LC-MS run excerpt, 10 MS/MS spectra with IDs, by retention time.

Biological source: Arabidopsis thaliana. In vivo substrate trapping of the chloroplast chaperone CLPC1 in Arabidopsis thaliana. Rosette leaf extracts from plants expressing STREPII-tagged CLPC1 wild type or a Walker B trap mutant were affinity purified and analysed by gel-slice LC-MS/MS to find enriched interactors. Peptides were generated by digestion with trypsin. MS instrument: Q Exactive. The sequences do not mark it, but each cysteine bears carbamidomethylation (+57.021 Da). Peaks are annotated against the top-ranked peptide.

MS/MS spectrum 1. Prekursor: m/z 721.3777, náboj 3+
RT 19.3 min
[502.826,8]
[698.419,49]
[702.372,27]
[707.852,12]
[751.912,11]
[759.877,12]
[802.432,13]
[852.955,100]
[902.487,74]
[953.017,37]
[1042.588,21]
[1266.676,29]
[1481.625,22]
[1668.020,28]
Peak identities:
ion	m/z
y6	698.419
y12^2+	702.372
y13^2+	751.912
y14^2+	802.432
y15^2+	852.955
y16^2+	902.487
y17^2+	953.017
y9	1042.588
y11	1266.676
Proposed sequence: ADATVTTVHSHTKDPEAIIR
Estimated probability: 90%
Mods: none | Theoretical neutral mass: 2161.1127 Da | Error: -0.7 ppm | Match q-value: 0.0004

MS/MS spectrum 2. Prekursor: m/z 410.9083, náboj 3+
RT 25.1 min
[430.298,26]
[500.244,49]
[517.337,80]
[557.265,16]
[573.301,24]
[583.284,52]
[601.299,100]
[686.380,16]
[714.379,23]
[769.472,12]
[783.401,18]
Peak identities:
ion	m/z
y4	430.298
b4	500.244
y5	517.337
a5	573.301
b5-H2O	583.284
b5	601.299
a6	686.380
b6	714.379
b7-H2O	783.401
Proposed sequence: VRDETLSLLGK
Estimated probability: 90%
Mods: none | Theoretical neutral mass: 1229.6980 Da | Error: +4.2 ppm | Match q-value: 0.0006

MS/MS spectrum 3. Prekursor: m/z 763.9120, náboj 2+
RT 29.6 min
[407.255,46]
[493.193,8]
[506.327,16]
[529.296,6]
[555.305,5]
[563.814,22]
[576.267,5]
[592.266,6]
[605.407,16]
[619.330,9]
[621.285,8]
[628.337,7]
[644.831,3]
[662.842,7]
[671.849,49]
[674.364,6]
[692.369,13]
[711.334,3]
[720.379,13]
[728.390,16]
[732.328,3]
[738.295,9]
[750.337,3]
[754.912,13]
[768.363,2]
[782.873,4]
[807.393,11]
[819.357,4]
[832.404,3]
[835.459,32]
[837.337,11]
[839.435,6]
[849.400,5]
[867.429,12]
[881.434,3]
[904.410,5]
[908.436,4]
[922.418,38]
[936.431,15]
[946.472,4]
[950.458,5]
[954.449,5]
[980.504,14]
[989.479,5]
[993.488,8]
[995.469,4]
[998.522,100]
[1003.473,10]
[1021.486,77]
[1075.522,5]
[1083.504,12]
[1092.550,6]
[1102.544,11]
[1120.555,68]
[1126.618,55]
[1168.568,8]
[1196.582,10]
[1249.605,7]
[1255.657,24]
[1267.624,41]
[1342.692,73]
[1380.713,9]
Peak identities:
ion	m/z
internal YDDV	493.193
y4	506.327
b5	529.296
y9-NH3^2+	555.305
y9^2+	563.814
y5	605.407
y10-H2O^2+	619.330
y10^2+	628.337
y11-H2O^2+	662.842
y11^2+	671.849
b6-H2O	674.364
b6	692.369
y12^2+	728.390
p-H2O^2+	754.912
b7	807.393
y7	835.459
b8-H2O	904.410
b8	922.418
y8-H2O	980.504
a9	993.488
y8	998.522
b9-H2O	1003.473
b9	1021.486
b10-H2O	1102.544
b10	1120.555
y9	1126.618
b11-H2O	1249.605
y10	1255.657
b11	1267.624
y11	1342.692
b12	1380.713
Proposed sequence: ALSEKYDDVVFLK
Estimated probability: 99%
Mods: none | Theoretical neutral mass: 1525.8028 Da | Error: +4.3 ppm | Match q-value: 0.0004

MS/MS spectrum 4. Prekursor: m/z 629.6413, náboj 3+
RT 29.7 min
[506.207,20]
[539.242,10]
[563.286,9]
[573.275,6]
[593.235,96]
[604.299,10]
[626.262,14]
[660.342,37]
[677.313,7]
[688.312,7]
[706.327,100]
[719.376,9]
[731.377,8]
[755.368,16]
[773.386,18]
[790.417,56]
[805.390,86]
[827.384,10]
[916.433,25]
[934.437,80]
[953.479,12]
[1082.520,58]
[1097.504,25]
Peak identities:
ion	m/z
y4	506.207
y5	593.235
y6-H2O	688.312
y6	706.327
b6	719.376
b7-NH3	773.386
b7	790.417
y7	805.390
y8-H2O	916.433
y8	934.437
b8	953.479
b9	1082.520
y9	1097.504
Proposed sequence: FKEISNAYEVLSDDEK
Estimated probability: 90%
Mods: none | Theoretical neutral mass: 1885.8945 Da | Error: +4.0 ppm | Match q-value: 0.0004

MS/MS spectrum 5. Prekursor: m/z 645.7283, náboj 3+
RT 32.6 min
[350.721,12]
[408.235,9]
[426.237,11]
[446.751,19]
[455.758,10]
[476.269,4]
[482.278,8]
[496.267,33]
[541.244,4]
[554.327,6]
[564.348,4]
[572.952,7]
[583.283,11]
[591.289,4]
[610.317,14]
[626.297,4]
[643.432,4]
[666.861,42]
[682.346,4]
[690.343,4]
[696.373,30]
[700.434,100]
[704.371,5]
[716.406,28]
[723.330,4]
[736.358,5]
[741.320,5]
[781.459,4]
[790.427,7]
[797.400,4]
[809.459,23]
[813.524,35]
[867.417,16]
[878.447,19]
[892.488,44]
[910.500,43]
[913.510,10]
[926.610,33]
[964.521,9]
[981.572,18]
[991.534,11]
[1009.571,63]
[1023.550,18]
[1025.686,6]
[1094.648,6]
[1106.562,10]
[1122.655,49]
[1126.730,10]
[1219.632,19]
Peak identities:
ion	m/z
y6^2+	350.721
internal LPQS	426.237
b8-H2O^2+	446.751
b8^2+	455.758
b5	583.283
b6	696.373
y6	700.434
a7	781.459
b7	809.459
y7	813.524
b8-H2O	892.488
b8	910.500
y8	926.610
a9	981.572
b9	1009.571
y9	1025.686
b10	1122.655
y10	1126.730
Proposed sequence: AERPELLTVILPQSLKK
Estimated probability: 90%
Mods: none | Theoretical neutral mass: 1934.1564 Da | Error: +3.4 ppm | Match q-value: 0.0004

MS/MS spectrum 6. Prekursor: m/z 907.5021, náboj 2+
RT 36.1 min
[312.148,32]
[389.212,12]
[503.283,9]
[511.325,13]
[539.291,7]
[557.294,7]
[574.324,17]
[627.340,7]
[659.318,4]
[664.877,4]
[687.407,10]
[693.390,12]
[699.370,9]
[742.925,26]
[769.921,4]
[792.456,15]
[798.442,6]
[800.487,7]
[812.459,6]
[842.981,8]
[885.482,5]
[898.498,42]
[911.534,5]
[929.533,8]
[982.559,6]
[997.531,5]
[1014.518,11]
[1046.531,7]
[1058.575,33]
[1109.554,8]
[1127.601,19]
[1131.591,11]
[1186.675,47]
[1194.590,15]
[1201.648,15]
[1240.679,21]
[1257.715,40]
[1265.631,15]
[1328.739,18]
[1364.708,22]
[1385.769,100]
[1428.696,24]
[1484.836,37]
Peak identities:
ion	m/z
y4	503.283
b6-H2O	539.291
b6	557.294
y5	574.324
y12^2+	664.877
y6	687.407
y13^2+	693.390
y14^2+	742.925
b15^2+	769.921
y15^2+	792.456
y7	800.487
y16^2+	842.981
b9	885.482
p-H2O^2+	898.498
y8-H2O	911.534
y8	929.533
b10	1014.518
y9	1058.575
b11	1127.601
y10	1186.675
b12	1240.679
y11	1257.715
y12	1328.739
y13	1385.769
y14	1484.836
Proposed sequence: ETVVGAAKEEIIANLEK
Estimated probability: 99%
Mods: none | Theoretical neutral mass: 1812.9833 Da | Error: +3.5 ppm | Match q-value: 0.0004 | Protein: Thioredoxin H3 (TRX3, Q42403) | Position in protein: 94-110

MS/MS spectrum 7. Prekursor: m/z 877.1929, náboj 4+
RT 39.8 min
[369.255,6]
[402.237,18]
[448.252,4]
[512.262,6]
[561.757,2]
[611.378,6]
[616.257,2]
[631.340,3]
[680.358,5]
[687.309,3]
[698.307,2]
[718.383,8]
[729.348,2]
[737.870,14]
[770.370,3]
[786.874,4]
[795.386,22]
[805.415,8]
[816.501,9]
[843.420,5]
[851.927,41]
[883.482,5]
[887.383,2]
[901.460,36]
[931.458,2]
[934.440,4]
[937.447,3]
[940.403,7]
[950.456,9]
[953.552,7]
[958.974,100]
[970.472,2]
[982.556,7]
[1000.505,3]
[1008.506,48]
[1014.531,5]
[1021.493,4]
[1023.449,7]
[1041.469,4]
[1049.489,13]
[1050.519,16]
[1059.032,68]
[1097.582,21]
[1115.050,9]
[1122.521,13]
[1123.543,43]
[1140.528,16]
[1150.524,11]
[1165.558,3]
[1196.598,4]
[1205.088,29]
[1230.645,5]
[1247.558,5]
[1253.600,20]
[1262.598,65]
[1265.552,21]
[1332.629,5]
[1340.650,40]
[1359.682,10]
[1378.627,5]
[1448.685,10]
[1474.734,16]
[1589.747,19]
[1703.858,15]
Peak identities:
ion	m/z
b4	369.255
b6	611.378
y11^2+	680.358
y12-NH3^2+	729.348
y12^2+	737.870
y13-NH3^2+	786.874
y13^2+	795.386
y7	816.501
y14-NH3^2+	843.420
y14^2+	851.927
b9	883.482
y15^2+	901.460
y16-NH3^2+	950.456
y8	953.552
y16^2+	958.974
b10	982.556
y17^2+	1008.506
y18-NH3^2+	1050.519
y18^2+	1059.032
b11	1097.582
y19-NH3^2+	1115.050
y19^2+	1123.543
y20^2+	1205.088
y10	1230.645
y21-H2O^2+	1253.600
y21^2+	1262.598
y23^2+	1340.650
y11	1359.682
y12	1474.734
y13	1589.747
y30^2+	1703.858
Proposed sequence: VVGILESQGVDYETVDVLDDEYNHGLRETLK
Estimated probability: 99%
Mods: none | Theoretical neutral mass: 3504.7260 Da | Error: +4.7 ppm | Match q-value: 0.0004

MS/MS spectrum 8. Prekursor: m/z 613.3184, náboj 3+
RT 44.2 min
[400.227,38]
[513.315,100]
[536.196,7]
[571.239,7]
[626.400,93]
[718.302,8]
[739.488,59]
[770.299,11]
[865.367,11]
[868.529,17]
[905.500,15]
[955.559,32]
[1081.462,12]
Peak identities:
ion	m/z
y3	400.227
y4	513.315
y5	626.400
y6	739.488
b7	770.299
b8-H2O	865.367
y7	868.529
y8	955.559
b10-H2O	1081.462
Proposed sequence: SFFESGDLSELLIQPR
Estimated probability: 90%
Mods: none | Theoretical neutral mass: 1836.9258 Da | Error: +4.1 ppm | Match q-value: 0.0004 | Protein: Aspartokinase 1, chloroplastic (AK1, Q9LYU8) | Position in protein: 540-555

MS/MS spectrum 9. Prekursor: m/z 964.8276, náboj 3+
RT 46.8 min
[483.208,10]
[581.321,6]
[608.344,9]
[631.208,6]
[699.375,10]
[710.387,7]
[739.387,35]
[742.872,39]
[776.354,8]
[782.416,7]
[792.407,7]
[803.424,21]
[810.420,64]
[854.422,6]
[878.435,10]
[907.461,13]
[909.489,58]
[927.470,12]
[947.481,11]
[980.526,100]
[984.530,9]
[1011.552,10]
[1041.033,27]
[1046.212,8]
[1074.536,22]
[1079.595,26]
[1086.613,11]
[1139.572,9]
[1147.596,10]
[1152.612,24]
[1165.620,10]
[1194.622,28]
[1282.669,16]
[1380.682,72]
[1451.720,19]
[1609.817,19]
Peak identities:
ion	m/z
y5	608.344
internal PQNLKE	710.387
y6	739.387
b7	782.416
y7-H2O	792.407
y7	810.420
b17^2+	907.461
y8	909.489
y18^2+	927.470
y9	980.526
y10	1079.595
b10	1152.612
y11	1194.622
y13	1380.682
y14	1451.720
Proposed sequence: SLEPQNLKELTSTAGEDVAVAMNTFVK
Estimated probability: 90%
Mods: none | Theoretical neutral mass: 2891.4586 Da | Error: +0.8 ppm | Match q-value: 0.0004

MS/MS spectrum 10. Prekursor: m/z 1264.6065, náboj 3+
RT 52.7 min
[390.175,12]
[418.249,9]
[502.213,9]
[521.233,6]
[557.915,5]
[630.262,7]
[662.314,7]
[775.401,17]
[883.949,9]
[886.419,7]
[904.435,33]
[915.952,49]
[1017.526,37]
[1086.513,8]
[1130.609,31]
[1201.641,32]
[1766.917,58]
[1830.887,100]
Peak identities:
ion	m/z
b3	390.175
y4	418.249
internal PM(ox)EQQ	630.262
y6	662.314
y7	775.401
y16-CH4SO^2+	883.949
y8-H2O	886.419
y8	904.435
y16^2+	915.952
y9	1017.526
y10	1130.609
y11	1201.641
y16	1830.887
Proposed sequence: NQFPTPFSFFVGSTFEGAPM(ox)EQQALLELEDTAAR
Estimated probability: 90%
Mods: oxidation on M20 | Theoretical neutral mass: 3790.7825 Da | Error: +4.0 ppm | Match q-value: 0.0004 | Protein: ATP-dependent protease La (LON) domain protein (LCP1, Q9FXH3) | Position in protein: 216-249